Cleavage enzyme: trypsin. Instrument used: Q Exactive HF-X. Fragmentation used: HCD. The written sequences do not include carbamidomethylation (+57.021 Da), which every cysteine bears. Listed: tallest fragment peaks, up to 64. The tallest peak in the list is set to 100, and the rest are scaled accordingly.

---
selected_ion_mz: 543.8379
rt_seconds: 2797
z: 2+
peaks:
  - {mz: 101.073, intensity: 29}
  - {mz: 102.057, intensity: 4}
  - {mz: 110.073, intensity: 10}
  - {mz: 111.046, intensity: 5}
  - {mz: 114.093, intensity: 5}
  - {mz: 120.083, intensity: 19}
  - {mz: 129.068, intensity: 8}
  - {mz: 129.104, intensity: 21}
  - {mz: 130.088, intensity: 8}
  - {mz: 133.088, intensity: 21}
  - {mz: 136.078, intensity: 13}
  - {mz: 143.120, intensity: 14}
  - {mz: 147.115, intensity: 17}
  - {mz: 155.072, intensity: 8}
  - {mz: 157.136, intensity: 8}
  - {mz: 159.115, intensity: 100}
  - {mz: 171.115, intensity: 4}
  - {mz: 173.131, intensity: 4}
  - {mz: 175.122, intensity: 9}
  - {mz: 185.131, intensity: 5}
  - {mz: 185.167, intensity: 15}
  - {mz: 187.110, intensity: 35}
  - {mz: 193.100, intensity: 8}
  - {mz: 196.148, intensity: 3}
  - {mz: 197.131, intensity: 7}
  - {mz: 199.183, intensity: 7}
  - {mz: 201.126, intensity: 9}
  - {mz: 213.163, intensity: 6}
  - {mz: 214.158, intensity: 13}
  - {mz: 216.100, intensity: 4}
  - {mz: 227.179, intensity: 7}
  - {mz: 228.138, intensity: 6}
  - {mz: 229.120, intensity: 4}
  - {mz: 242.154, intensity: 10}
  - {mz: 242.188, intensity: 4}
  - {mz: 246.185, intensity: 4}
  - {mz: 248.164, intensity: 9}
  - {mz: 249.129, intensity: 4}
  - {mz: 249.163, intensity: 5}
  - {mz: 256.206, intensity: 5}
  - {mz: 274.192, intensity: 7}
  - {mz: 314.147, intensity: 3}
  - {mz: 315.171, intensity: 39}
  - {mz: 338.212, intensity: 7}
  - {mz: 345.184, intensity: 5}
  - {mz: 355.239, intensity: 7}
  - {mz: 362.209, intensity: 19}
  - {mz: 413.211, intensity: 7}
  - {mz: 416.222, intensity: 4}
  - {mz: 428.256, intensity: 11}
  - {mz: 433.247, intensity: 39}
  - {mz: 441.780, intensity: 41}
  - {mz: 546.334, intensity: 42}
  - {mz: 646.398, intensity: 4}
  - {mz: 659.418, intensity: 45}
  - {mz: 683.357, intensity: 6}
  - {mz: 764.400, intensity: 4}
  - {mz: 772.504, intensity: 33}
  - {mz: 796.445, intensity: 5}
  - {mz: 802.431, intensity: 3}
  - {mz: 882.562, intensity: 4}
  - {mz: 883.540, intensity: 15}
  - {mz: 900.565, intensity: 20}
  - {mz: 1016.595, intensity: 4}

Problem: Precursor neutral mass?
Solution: 1085.661 Da [(m/z − 1.00728) × 2].

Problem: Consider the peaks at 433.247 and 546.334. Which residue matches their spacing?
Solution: Spacing 113.087 -> leucine or isoleucine (L/I), residue mass 113.084.

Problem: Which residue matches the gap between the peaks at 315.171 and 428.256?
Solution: The difference is 113.085, which corresponds to leucine or isoleucine (L/I), residue mass 113.084.

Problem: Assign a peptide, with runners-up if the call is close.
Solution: SVQLLLANTK
How sure: very high, 99%

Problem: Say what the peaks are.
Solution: 101.073 immonium Q | 129.104 y1-H2O | 130.088 y1-NH3 | 147.115 y1 | 157.136 int(LA-CO) | 159.115 a2 | 185.131 int(LA) | 187.110 b2 | 199.183 int(LL-CO) | 214.158 int(QL-CO) | 216.100 int(NT) | 227.179 int(LL) | 228.138 int(VQ) | 242.154 int(QL) | 248.164 y2 | 315.171 b3 | 345.184 y3-NH3 | 355.239 int(QLL) | 362.209 y3 | 416.222 y4-NH3 | 428.256 b4 | 433.247 y4 | 441.780 y8-H2O^2 | 546.334 y5 | 659.418 y6 | 772.504 y7 | 882.562 y8-H2O | 883.540 y8-NH3 | 900.565 y8